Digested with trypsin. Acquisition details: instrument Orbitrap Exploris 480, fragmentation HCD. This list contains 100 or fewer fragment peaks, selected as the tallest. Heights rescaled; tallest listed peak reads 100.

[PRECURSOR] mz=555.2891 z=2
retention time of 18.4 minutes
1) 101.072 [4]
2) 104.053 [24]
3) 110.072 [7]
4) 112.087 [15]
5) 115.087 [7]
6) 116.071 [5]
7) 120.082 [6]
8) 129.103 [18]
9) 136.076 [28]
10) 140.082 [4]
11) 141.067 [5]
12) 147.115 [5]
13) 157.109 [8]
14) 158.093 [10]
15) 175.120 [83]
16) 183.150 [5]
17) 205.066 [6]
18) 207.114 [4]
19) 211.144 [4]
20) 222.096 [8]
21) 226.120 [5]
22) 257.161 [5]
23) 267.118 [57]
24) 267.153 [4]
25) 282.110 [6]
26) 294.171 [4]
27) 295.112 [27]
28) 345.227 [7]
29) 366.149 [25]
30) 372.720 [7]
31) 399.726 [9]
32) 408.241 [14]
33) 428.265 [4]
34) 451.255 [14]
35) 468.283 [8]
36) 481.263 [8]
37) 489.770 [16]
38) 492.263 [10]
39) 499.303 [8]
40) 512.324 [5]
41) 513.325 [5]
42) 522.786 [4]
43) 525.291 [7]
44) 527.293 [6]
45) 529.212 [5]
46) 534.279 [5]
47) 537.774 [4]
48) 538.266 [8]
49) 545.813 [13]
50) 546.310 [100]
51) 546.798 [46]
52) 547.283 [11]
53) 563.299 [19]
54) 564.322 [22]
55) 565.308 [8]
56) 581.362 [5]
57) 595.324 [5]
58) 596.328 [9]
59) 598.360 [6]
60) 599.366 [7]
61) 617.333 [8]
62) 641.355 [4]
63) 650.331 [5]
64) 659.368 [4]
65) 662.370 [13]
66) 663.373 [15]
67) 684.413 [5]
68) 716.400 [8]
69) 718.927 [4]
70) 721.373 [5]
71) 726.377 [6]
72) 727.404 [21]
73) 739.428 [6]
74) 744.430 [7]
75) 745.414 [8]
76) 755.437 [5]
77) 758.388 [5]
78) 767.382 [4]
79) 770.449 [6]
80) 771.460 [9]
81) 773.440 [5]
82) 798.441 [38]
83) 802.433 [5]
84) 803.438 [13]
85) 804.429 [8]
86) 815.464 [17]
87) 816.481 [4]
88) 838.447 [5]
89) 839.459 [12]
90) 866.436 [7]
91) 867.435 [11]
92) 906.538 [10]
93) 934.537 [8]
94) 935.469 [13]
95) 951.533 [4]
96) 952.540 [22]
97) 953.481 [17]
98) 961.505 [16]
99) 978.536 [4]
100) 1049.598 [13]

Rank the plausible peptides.
MYAYIHRR
Assignment confidence: 99%

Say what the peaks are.
104.053 = imm. M, 110.072 = imm. H, 112.087 = imm. R-NH3, 136.076 = imm. Y, 157.109 = y1-H2O, 158.093 = y1-NH3, 175.120 = y1, 267.118 = a2, 295.112 = b2, 366.149 = b3, 372.720 = y5++, 399.726 = y6-NH3++, 408.241 = y6++, 451.255 = y3-NH3, 468.283 = y3, 481.263 = y7-NH3++, 489.770 = y7++, 529.212 = b4, 581.362 = y4, 727.404 = y5-NH3, 744.430 = y5, 798.441 = y6-NH3, 815.464 = y6, 935.469 = b7, 961.505 = y7-NH3, 978.536 = y7

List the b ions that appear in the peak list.
b2, b3, b4 and b7.

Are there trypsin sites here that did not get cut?
1 missed, following R7.

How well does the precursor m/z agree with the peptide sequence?
Expected m/z 555.2873; deviation +3.3 ppm.